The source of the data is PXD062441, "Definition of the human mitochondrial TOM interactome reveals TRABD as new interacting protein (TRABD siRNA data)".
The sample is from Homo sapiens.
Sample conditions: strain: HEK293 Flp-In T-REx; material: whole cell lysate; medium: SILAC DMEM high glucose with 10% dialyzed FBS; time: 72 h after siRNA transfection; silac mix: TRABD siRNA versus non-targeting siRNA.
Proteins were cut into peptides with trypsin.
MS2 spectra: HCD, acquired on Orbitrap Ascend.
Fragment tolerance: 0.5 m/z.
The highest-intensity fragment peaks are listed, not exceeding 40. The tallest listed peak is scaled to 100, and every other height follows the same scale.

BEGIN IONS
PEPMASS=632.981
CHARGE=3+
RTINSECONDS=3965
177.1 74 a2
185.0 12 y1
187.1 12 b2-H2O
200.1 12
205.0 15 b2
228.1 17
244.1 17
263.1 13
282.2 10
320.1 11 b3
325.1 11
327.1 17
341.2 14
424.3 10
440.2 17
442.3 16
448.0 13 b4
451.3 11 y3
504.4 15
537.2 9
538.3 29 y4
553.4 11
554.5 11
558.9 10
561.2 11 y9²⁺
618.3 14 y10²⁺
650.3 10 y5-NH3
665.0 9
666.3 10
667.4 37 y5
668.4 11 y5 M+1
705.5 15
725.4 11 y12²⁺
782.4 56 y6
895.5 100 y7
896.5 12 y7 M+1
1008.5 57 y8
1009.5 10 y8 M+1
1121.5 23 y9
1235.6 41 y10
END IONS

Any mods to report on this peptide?
Yes. On the peptide: a heavy SILAC label on R16.

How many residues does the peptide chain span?
16 residues long.

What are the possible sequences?
1) GFDQTINLILDESHER(+10)	almost certain

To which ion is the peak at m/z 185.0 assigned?
The annotation at m/z 185.0 is y1, which stands for the last residue (R), charge 1+.

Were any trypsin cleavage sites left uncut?
Count: 0.

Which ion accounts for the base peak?
What appears at m/z 895.5 is y7, namely the last 7 residues (LDESHER), charge 1+.

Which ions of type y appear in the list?
y1, y3, y4, y5, y6, y7, y8, y9, y10 and y12.